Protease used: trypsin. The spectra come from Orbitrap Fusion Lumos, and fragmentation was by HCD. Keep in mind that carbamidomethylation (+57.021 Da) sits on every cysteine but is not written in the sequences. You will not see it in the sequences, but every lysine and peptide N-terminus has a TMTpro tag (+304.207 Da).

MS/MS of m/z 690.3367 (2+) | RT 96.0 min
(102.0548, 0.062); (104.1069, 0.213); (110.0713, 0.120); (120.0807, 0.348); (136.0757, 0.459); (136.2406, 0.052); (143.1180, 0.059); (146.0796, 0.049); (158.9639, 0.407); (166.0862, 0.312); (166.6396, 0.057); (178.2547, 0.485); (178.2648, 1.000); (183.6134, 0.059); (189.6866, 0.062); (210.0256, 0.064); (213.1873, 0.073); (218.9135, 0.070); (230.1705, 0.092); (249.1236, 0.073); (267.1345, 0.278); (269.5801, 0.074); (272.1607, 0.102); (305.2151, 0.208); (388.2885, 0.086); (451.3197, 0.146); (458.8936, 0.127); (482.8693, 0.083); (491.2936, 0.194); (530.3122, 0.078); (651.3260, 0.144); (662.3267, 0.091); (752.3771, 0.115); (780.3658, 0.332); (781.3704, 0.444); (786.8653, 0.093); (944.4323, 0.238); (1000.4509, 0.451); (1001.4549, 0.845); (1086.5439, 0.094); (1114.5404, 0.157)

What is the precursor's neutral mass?
The m/z less the proton mass (1.00728), all multiplied by 2, is 1378.659 Da.

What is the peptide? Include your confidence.
WCEYGLTF 0.99

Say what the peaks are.
102.0548 -> imm E, 120.0807 -> imm F, 136.0757 -> imm Y, 166.0862 -> y1, 249.1236 -> y2-H2O, 267.1345 -> y2, 272.1607 -> internal-GLT, 305.2151 -> tag ion, 491.2936 -> b1, 651.3260 -> b2, 752.3771 -> a3, 780.3658 -> b3, 1000.4509 -> b5

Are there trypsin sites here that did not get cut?
There are none.